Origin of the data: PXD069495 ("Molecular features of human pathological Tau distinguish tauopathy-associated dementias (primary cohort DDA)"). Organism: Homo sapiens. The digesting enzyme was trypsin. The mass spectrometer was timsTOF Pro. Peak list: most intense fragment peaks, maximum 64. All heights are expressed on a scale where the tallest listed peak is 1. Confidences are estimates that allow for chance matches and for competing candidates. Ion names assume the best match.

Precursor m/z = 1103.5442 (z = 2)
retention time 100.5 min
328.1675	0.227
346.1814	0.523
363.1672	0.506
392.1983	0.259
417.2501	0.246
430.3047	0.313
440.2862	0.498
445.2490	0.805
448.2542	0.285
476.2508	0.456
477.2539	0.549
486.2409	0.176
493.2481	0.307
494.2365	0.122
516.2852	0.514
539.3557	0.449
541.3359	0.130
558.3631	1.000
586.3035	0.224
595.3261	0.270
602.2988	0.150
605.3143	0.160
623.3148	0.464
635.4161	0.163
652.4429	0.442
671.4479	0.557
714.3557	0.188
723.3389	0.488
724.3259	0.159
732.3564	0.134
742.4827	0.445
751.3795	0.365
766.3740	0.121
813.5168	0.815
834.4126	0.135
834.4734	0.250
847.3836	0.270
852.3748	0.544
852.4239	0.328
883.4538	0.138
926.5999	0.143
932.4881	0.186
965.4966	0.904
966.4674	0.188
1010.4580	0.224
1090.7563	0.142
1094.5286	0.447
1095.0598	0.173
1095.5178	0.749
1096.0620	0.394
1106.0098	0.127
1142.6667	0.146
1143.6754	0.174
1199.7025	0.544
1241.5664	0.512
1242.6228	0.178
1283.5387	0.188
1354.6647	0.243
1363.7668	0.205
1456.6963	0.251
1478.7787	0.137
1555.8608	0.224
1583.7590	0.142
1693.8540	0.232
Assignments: 392.1983 y3+, 493.2481 y4+, 723.3389 y6+, 852.3748 y7+, 1241.5664 y10+, 1354.6647 y11+, 1583.7590 y13+, 363.1672 b3+, 476.2508 b4+, 623.3148 b5+, 751.3795 b6+, 852.4239 b7+, 965.4966 b8+, 605.3143 b5-H2O+, 834.4126 b7-H2O+, 448.2542 a4+, 595.3261 a5+, 1094.5286 parent-H2O++
Candidate peptides:
#1 FSQLFQTLFELETETC(+71.04)AK, probability 0.99
Formula: C100H152N22O32S | Calculated mass: 2205.0664 Da | Intensity explained: 32% | Bonds covered: 10 of 17 | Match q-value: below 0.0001 | Organism: Homo sapiens | Order not shown by the fragments: F1-Q3, F9-L11, T13-E14, C16-K18